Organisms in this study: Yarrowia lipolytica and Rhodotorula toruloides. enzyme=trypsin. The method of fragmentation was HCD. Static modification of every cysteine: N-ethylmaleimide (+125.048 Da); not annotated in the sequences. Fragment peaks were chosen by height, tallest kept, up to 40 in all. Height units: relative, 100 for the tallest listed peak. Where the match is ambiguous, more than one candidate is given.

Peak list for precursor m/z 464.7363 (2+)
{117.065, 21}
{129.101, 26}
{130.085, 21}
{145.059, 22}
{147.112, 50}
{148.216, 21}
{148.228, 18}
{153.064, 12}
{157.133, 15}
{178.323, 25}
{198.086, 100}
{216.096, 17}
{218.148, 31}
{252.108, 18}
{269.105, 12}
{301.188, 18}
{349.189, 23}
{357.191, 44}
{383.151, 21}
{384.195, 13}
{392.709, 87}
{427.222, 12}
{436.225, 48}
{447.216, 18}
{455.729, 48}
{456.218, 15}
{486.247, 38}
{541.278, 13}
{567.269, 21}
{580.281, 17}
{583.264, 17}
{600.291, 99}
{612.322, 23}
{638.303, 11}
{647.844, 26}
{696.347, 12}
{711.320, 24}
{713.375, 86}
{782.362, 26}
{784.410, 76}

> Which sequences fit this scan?
GSALNHMAK
Est. probability: 99%

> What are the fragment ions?
| m/z | ion |
|---|---|
| 198.086 | b3-H2O |
| 600.291 | y5 |
| 392.709 | y7^2+ |
| 713.375 | y6 |
| 784.410 | y7 |
| 147.112 | y1 |
| 436.225 | y8^2+ |
| 455.729 | precursor-H2O^2+ |
| 357.191 | y6^2+ |
| 486.247 | y4 |
| 218.148 | y2 |
| 129.101 | y1-H2O |
| 782.362 | b8 |
| 711.320 | b7 |
| 349.189 | y3 |
| 145.059 | b2 |
| 383.151 | NHM internal |
| 117.065 | a2 |
| 130.085 | y1-NH3 |
| 252.108 | NH internal |
| 583.264 | y5-NH3 |
| 580.281 | b6 |
| 216.096 | b3 |
| 456.218 | precursor-NH3^2+ |
| 384.195 | y7-NH3^2+ |
| 696.347 | y6-NH3 |
| 269.105 | HM internal |
| 427.222 | y8-H2O^2+ |

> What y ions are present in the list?
y1, y2, y3, y4, y5, y6, y7 and y8.

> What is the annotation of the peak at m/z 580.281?
Peak at m/z 580.281, assigned b6: the first 6 residues (GSALNH), charge 1+.

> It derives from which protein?
Aconitate hydratase, mitochondrial (RHTO0S_03e11430g, A0A061AM03, Rhodotorula toruloides), residues 772 to 780 (shared; other genes: 3).